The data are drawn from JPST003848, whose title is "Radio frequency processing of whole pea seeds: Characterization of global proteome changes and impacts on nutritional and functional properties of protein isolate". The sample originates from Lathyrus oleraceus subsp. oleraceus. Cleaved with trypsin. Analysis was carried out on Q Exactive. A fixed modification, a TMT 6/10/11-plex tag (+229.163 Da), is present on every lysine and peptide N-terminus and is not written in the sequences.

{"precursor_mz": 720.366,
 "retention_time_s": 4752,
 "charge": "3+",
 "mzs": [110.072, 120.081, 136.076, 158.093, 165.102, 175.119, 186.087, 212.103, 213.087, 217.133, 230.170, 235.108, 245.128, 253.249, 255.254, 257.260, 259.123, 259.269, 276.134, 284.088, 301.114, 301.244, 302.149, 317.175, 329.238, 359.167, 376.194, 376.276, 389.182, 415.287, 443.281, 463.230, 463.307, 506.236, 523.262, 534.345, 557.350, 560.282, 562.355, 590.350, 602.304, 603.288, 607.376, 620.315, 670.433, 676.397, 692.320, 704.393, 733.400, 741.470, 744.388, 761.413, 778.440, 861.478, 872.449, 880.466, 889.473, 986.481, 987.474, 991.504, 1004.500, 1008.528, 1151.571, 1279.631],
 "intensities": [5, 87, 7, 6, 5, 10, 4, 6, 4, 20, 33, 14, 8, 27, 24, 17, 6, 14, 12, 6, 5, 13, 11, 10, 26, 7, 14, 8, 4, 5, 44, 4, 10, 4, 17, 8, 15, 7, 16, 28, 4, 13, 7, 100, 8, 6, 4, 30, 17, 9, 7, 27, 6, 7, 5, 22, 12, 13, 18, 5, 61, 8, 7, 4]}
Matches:
#1 VNFNGQDFQFIPFGSGR (secure)
Modified residues: only the fixed ones
Chemical formula: C97[13C]4H144N25[15N]O27
Backbone bonds with an ion: 14 of 16
Protein's organism: Pisum sativum
Stretches of unproven order: G14-G16
Fragment ions:
* 175.12 = y1
* 376.19 = y4
* 523.26 = y5
* 620.32 = y6
* 733.40 = y7
* 880.47 = y8
* 1008.53 = y9
* 329.24 = b1
* 443.28 = b2
* 590.35 = b3
* 704.39 = b4
* 761.41 = b5
* 889.47 = b6
* 1004.50 = b7
* 1151.57 = b8
* 1279.63 = b9
* 158.09 = y1-NH3
* 302.15 = y3-NH3
* 359.17 = y4-NH3
* 506.24 = y5-NH3
* 602.30 = y6-H2O
* 603.29 = y6-NH3
* 991.50 = y9-NH3
* 744.39 = b5-NH3
* 872.45 = b6-NH3
* 986.48 = b7-H2O
* 987.47 = b7-NH3
* 301.24 = a1
* 415.29 = a2
* 562.36 = a3
* 676.40 = a4
* 861.48 = a6
* 186.09 = internal GQ
* 217.13 = internal PF-CO
* 245.13 = internal PF
* 276.13 = internal FQ
* 301.11 = internal GQD
* 389.18 = internal PFGS
* 120.08 = imm. F
* 230.17 = tag ion